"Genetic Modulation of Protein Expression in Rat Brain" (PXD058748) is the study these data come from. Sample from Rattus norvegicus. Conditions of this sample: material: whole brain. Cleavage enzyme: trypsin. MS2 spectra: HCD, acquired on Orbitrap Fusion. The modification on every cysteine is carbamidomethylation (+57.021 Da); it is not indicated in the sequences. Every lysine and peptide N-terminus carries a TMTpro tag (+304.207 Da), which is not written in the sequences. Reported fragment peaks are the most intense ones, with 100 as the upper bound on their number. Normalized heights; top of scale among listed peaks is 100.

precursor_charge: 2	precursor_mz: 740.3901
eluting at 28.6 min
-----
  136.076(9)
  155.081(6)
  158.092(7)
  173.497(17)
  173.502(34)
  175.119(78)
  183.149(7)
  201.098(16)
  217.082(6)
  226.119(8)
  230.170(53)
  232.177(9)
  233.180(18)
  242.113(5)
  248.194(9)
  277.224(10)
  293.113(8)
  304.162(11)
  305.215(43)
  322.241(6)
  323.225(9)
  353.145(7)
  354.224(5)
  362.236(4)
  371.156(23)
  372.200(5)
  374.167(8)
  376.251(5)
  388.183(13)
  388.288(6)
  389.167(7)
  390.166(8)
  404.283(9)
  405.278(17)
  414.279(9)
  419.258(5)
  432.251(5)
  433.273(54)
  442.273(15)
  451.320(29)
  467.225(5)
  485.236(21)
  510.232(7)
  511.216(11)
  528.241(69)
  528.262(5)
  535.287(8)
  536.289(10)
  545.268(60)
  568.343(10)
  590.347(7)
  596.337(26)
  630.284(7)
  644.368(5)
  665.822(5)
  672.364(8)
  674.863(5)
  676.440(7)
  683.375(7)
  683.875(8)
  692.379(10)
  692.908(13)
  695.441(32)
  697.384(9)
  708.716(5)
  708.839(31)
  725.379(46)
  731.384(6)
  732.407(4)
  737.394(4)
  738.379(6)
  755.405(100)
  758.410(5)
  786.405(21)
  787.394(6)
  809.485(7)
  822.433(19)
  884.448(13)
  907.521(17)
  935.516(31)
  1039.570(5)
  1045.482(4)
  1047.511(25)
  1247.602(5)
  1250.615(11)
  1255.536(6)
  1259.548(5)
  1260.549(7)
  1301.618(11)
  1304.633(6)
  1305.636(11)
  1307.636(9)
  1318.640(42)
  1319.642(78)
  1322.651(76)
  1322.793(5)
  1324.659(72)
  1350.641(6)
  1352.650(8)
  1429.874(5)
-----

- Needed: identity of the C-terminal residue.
  That is arginine (R).

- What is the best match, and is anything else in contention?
  QYEPIPGSER
Conf.: 0.99

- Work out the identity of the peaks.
  136.076 imm. Y
158.092 y1-NH3+
175.119 y1+
242.113 int. PGS
304.162 y2+
305.215 tag ion
371.156 int. PGSE
374.167 y3-NH3+
390.166 int. YEP
405.278 a1+
433.273 b1+
528.241 y5-NH3+
545.268 y5+
568.343 a2+
596.337 b2+
697.384 a3+
725.379 b3+
731.384 precursor-H2O++
737.394 y7-H2O+
738.379 y7-NH3+
755.405 y7+
822.433 b4+
884.448 y8+
907.521 a5+
935.516 b5+
1047.511 y9+

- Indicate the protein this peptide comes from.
  Complement C8 alpha chain (C8a, D3ZWD6), residues 142 to 151.

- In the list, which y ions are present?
  y1, y2, y5, y7, y8 and y9.

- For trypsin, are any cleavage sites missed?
  None present.